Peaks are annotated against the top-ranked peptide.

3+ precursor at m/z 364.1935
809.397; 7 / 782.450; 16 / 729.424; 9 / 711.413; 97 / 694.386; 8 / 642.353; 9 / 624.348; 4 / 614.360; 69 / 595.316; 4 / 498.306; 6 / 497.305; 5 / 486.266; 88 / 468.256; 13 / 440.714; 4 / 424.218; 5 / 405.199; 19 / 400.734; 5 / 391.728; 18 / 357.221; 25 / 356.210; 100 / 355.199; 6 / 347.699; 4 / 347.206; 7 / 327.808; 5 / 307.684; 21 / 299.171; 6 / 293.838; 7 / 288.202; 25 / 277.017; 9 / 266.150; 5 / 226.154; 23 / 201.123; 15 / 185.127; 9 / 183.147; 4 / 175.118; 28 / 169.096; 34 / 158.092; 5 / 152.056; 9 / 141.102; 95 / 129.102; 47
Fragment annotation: y1 +R = 175.12, y2 +L = 288.20, y6 = 809.40, y6++ = 405.20, y7++ +A = 440.71, y1-NH3 = 158.09, y3-H3PO4 = 357.22, y4-H3PO4 = 486.27, y5-H3PO4 = 614.36, y5-H3PO4++ = 307.68, y6-H3PO4 = 711.41, y6-H3PO4++ = 356.21, y7-H3PO4 = 782.45, y7-H3PO4++ = 391.73, a2 = 183.15, internal-PA-CO = 141.10, internal-PA = 169.10, internal-PK = 226.15, internal-PAP = 266.15, internal-PKE = 355.20
Rank 1: IPAPKES[+79.9663]LR
ID confidence: 99%
Mass error: +0.3 ppm
Share of listed intensity explained: 79%
Cleavages seen: 4 of 8
Protein match: Kinesin-like protein KIF2C (KIF2C, Q99661)
Taxon: Homo sapiens

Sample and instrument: Taxon: Homo sapiens. These spectra were measured on Orbitrap Fusion.